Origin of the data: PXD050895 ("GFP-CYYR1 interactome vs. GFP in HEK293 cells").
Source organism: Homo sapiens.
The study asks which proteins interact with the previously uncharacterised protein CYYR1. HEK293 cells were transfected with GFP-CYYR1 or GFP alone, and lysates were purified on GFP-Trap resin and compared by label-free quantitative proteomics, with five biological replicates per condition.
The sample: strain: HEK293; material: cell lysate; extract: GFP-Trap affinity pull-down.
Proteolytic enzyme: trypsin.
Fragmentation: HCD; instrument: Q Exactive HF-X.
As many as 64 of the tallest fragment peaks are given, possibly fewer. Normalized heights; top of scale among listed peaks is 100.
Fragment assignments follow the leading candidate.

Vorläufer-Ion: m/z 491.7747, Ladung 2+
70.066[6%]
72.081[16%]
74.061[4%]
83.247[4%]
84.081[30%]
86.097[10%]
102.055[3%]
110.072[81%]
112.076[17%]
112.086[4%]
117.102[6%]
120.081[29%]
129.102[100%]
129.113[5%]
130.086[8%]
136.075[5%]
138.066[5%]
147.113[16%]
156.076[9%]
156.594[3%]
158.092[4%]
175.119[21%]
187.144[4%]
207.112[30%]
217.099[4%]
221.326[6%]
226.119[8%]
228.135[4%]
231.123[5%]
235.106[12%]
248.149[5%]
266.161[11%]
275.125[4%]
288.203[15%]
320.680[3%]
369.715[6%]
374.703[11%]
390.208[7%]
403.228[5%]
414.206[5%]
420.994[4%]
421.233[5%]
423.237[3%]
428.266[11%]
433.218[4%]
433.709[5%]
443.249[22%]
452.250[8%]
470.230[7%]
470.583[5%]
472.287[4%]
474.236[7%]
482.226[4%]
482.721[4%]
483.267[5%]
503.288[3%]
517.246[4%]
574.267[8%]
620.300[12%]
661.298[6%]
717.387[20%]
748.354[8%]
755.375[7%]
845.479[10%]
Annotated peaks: 110.072 [imm H]; 84.081 [imm K-17]; 175.119 [y1]; 717.387 [y6]; 72.081 [imm V]; 266.161 [b2]; 86.097 [imm L/I]; 845.479 [y7]; 129.113 [imm R]; 483.267 [parent-17(2+)]; 248.149 [b2-18]; 112.086 [imm R-17]; 74.061 [imm T]; 158.092 [y1-17]; 423.237 [y7(2+)]
Suggested sequence: HKNLDTVR (probable)
PTMs: none
Molecular formula: C41H71N15O13
Theoretical neutral mass: 981.5356 Da
Precursor error: -0.7 ppm
Explained intensity: 32%
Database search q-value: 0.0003
From protein: Katanin p80 WD40 repeat-containing subunit B1 (KATNB1, Q9BVA0)
Position in protein: 506-513
Neutral mass: 981.535 Da